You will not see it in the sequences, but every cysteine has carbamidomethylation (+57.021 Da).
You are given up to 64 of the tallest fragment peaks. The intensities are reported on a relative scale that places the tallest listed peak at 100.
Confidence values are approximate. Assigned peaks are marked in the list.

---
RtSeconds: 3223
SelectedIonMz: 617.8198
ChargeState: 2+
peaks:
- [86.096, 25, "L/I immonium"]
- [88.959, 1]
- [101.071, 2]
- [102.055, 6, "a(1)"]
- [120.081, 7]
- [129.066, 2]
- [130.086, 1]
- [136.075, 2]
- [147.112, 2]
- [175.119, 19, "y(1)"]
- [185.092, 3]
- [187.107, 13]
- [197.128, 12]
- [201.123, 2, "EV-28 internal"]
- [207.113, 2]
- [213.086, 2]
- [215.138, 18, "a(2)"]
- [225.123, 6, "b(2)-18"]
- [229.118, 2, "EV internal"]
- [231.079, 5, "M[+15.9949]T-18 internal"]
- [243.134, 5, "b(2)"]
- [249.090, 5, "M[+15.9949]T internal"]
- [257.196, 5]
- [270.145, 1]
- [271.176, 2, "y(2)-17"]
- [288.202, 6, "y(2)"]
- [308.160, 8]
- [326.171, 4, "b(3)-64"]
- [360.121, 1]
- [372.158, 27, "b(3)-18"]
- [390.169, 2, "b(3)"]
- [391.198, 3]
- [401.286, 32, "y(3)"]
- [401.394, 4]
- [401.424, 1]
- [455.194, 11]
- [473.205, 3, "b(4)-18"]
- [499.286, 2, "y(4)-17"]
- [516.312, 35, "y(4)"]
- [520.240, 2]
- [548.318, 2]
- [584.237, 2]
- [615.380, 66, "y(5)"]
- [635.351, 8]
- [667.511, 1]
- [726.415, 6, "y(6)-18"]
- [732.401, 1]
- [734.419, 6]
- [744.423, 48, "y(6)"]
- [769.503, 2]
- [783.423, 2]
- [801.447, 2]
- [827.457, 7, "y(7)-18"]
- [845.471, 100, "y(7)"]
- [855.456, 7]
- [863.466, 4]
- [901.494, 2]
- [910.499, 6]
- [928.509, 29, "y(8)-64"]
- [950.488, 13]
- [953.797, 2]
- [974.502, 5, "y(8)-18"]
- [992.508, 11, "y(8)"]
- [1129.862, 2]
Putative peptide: ELM[+15.9949]TEVDLLR
How sure: high
Runners-up: nothing close
Formula: C52H91N13O19S | Calculated mass: 1233.6275 Da | Bonds covered: 8 of 9 | Measured neutral mass: 1233.625 Da | Stretches of unproven order: E1-L2
Likely co-fragmented peptide: DGLSEVSYPLR (2+, m/z 618.32): y(4) 548.318, y(5) 635.351, y(6) 734.419, y(7) 863.466, y(8) 950.488

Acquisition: Organism(s): Schistosoma mansoni. Experimental condition: material: esophageal fragment of adult worm; time: adult, 45 days after mouse infection. Peptides were produced with trypsin as the protease. Data were collected on Q Exactive HF.